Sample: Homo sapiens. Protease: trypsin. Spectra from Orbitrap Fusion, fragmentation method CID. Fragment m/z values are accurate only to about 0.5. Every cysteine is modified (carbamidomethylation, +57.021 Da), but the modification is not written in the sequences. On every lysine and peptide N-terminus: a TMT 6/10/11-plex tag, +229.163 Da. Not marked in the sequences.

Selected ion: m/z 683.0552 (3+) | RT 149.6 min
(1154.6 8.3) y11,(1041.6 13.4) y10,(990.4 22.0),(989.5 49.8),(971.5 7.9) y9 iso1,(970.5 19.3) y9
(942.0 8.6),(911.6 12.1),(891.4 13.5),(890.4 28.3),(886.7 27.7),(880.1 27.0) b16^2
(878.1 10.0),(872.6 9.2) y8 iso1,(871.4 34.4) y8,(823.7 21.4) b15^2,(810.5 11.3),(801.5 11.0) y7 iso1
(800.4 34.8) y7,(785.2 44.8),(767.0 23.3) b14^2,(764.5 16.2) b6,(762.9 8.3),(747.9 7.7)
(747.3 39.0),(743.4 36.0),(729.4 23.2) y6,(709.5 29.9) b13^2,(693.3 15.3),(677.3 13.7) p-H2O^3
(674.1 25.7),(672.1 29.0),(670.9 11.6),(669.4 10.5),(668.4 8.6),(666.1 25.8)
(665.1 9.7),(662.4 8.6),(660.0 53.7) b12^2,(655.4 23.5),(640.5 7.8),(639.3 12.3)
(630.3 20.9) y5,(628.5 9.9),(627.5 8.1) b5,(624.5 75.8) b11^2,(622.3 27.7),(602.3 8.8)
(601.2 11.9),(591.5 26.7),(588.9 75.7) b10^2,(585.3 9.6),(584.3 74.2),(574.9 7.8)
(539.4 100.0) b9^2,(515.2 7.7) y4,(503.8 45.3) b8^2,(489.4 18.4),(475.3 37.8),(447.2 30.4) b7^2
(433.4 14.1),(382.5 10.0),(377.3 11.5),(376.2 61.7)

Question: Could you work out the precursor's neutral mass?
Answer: Result 2046.144 Da; calc: (m/z − 1.00728) × 3.

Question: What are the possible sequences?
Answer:
#1 AGPTAHELAVAAVDLLNR, very strong, 99%

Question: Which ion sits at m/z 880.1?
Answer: The identity of the m/z 880.1 peak is b16^2: the first 16 residues (AGPTAHELAVAAVDLL), charge 2+.

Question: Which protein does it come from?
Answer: Transforming growth factor-beta receptor-associated protein 1 (TGFBRAP1, Q8WUH2), residues 726 to 743.

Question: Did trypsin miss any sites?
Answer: It has none.

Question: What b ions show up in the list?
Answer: b5, b6, b7, b8, b9, b10, b11, b12, b13, b14, b15 and b16.